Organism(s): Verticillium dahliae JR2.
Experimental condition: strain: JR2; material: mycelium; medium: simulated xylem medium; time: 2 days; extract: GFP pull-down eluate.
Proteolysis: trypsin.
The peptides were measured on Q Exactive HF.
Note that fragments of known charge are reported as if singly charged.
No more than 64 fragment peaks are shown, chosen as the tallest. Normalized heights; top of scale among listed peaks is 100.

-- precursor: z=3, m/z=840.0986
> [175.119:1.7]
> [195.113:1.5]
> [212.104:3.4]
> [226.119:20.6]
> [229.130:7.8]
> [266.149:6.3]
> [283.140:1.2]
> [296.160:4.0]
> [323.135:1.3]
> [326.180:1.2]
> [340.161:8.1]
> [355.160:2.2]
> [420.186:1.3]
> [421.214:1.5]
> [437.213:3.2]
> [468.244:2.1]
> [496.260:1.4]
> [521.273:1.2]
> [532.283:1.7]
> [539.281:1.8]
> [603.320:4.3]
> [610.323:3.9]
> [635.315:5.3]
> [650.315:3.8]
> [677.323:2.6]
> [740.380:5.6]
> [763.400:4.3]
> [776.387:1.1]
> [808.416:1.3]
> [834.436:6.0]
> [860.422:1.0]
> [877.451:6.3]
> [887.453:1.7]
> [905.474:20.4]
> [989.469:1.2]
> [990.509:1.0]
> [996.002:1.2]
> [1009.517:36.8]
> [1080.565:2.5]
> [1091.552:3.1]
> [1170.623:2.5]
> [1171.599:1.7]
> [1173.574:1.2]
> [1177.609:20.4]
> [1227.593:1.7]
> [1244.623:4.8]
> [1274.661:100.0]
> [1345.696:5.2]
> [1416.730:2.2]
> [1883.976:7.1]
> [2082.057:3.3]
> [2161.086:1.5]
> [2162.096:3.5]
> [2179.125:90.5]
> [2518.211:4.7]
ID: GGPQPPTPQELAAPPAPATHANAATR
Confidence: 0.99
Elemental formula: C109H172N34O35
Theoretical neutral mass: 2517.2724 Da
Error: +0.6 ppm
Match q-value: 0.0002
Observed mass: 2517.274 Da
Order not shown by the fragments: G1-P3, P6-T7, P8-Q9, P17-A18, N22-T25
Ion assignments: 175.119: y1, 532.283: y5, 603.320: y6, 740.380: y7, 421.214: y8++, 1009.517: y10, 1080.565: y11, 1177.609: y12, 1274.661: y13, 1345.696: y14, 1416.730: y15, 1883.976: y19, 2082.057: y21, 2179.125: y22, 212.104: b3, 340.161: b4, 437.213: b5, 635.315: b7, 860.422: b9, 989.469: b10, 1244.623: b13, 496.260: y10-H2O++, 2162.096: y22-NH3, 323.135: b4-NH3, 420.186: b5-NH3, 1227.593: b13-NH3, 195.113: PP internal, 226.119: PQ internal, 266.149: APP internal, 283.140: GPQ internal, 296.160: PPT internal, 355.160: PQE internal, 468.244: PQEL internal, 521.273: PQPPT internal, 539.281: PQELA internal, 610.323: PQELAA internal, 650.315: PPTPQE internal